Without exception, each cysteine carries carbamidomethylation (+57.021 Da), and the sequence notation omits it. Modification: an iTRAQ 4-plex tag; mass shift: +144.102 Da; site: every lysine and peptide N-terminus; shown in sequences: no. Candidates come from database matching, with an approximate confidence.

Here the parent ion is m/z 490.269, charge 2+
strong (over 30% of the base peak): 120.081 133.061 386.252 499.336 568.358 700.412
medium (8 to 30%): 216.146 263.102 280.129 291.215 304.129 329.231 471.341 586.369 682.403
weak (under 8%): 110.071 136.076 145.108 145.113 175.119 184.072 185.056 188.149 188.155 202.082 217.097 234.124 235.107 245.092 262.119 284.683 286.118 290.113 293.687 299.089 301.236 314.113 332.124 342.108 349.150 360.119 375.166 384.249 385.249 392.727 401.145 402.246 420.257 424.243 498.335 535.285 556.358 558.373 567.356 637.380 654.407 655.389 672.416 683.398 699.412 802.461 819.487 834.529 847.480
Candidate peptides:
1. ALGLSNFN - 0.50
2. ALGISNFN - 0.50
The I/L forms fit the peaks equally well.
Neutral mass: 978.523 Da
Peak labels (top candidate): 133.061 [y1] | 280.129 [y2] | 216.146 [b1] | 329.231 [b2] | 386.252 [b3] | 499.336 [b4] | 586.369 [b5] | 700.412 [b6] | 847.480 [b7] | 262.119 [y2-H2O] | 263.102 [y2-NH3] | 568.358 [b5-H2O] | 682.403 [b6-H2O] | 188.149 [a1] | 301.236 [a2] | 471.341 [a4] | 558.373 [a5] | 672.416 [a6] | 819.487 [a7] | 184.072 [internal SN-H2O] | 202.082 [internal SN] | 349.150 [internal SNF] | 120.081 [imm(F)] | 145.108 [tag ion]

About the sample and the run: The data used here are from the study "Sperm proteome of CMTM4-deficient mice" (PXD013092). Organism: Mus musculus. Conditions of this sample: material: sperm; itraq mix: Cmtm4 knockout and wild type. Peptides were generated by digestion with trypsin. Mass spectrometer used: Q Exactive.